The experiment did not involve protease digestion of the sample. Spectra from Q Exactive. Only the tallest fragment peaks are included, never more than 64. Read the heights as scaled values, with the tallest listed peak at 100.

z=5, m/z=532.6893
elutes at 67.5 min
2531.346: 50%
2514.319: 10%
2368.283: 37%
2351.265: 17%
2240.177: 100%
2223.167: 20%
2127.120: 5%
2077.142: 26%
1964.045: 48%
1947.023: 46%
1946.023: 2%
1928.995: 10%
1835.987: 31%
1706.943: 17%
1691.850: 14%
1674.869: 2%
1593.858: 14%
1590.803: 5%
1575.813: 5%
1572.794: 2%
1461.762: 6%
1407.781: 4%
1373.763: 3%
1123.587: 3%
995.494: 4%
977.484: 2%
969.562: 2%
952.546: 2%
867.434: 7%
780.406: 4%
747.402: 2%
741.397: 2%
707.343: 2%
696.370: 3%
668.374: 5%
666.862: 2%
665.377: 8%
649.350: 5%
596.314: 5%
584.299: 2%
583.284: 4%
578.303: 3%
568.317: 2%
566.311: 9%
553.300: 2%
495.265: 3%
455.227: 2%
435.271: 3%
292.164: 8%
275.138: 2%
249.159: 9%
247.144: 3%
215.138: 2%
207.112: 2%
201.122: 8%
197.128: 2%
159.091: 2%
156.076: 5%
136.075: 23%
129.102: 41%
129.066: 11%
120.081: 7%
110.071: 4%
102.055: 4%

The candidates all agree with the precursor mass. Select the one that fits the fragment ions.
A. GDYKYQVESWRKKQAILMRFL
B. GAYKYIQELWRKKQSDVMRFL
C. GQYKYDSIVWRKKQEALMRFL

Answer: B
Matched b and y ions: 2 for A, 20 for B and 3 for C.

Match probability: 99%
Interpreted peaks:
imm. E	102.055
imm. F	120.081
b2	129.066
imm. Y	136.075
imm. W	159.091
YK internal	292.164
y3	435.271
YKY internal	455.227
y4	566.311
b5	583.284
y5	665.377
a6	668.374
b6	696.370
y17³⁺	747.402
y6	780.406
y7	867.434
y8-H2O	977.484
y8	995.494
y9	1123.587
y11	1407.781
y12	1593.858
y13	1706.943
y14	1835.987
y15-H2O	1946.023
y15-NH3	1947.023
y15	1964.045
y16	2077.142
y17-NH3	2223.167
y17	2240.177
y18-NH3	2351.265
y18	2368.283
y19-NH3	2514.319
y19	2531.346